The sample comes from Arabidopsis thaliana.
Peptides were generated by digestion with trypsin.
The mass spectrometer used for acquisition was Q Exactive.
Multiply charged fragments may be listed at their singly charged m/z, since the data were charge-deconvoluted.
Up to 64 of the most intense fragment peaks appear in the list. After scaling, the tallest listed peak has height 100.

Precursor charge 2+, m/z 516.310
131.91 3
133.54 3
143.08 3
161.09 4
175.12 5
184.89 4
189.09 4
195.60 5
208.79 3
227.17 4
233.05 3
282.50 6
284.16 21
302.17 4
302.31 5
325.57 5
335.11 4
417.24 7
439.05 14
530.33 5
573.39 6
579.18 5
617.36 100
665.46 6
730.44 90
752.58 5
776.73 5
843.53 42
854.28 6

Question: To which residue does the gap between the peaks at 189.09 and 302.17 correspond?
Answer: It works out to 113.08, which fits leucine or isoleucine (L/I) (residue mass 113.08).

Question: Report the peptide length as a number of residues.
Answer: The peptide has 9 residues.

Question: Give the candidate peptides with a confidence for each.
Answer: STIISLIER
Estimated confidence: 99%

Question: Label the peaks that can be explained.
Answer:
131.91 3 ?
133.54 3 ?
143.08 3 ?
161.09 4 a2
175.12 5 y1
184.89 4 ?
189.09 4 b2
195.60 5 ?
208.79 3 ?
227.17 4 int II
233.05 3 ?
282.50 6 ?
284.16 21 b3-H2O
302.17 4 b3
302.31 5 ?
325.57 5 ?
335.11 4 ?
417.24 7 y3
439.05 14 ?
530.33 5 y4
573.39 6 ?
579.18 5 ?
617.36 100 y5
665.46 6 ?
730.44 90 y6
752.58 5 ?
776.73 5 ?
843.53 42 y7
854.28 6 ?

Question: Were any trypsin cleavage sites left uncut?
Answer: Count: 0.

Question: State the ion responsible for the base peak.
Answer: The ion at m/z 617.36 is y5, corresponding to the last 5 residues (SLIER), charge 1+.

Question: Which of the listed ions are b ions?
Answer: b2 and b3.

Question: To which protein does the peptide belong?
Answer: ABC transporter B family member 6 (ABCB6, Q8LPT1), residues 1200 to 1208 (shared; other genes: 9).